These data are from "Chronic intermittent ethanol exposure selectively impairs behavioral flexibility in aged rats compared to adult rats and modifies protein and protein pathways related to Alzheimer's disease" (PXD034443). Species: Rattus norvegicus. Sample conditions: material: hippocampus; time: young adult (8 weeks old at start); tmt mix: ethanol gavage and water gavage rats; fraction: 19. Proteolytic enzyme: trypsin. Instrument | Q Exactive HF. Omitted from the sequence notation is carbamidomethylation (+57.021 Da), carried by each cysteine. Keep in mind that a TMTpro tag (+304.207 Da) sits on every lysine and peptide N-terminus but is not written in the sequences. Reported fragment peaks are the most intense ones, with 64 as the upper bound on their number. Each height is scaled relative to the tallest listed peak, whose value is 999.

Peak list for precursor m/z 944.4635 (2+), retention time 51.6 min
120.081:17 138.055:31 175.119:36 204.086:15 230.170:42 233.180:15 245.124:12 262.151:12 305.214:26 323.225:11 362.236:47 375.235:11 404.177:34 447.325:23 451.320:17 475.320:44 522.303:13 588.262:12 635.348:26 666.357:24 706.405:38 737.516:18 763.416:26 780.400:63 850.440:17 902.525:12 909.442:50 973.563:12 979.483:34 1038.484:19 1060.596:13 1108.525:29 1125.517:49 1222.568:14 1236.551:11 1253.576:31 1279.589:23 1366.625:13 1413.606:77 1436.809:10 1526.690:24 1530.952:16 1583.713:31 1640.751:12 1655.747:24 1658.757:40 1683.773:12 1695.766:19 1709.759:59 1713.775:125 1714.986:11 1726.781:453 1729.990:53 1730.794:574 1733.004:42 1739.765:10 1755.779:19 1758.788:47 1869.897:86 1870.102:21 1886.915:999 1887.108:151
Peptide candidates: {"GICQSEENGSFLSR": "99%"}
Formula: C72[13C]7H127N21[15N]2O28S; Explained intensity: 19%; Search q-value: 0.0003; Measured neutral mass: 1886.912 Da; Order not shown by the fragments: none
Peak labels: y12 = 1413.606 | y7 = 780.400 | y8 = 909.442 | y10 = 1125.517 | b1 = 362.236 | b2 = 475.320 | y1 = 175.119 | b6 = 979.483 | y11 = 1253.576 | b7 = 1108.525 | tag ion = 305.214 | b3 = 635.348 | y13 = 1526.690 | y6 = 666.357 | a2 = 447.325 | b9 = 1279.589 | y9 = 1038.484 | b5 = 850.440 | imm. F = 120.081 | b8 = 1222.568 | b10 = 1366.625 | y4 = 522.303 | y2 = 262.151 | y2-NH3 = 245.124 | y11-NH3 = 1236.551 | y3 = 375.235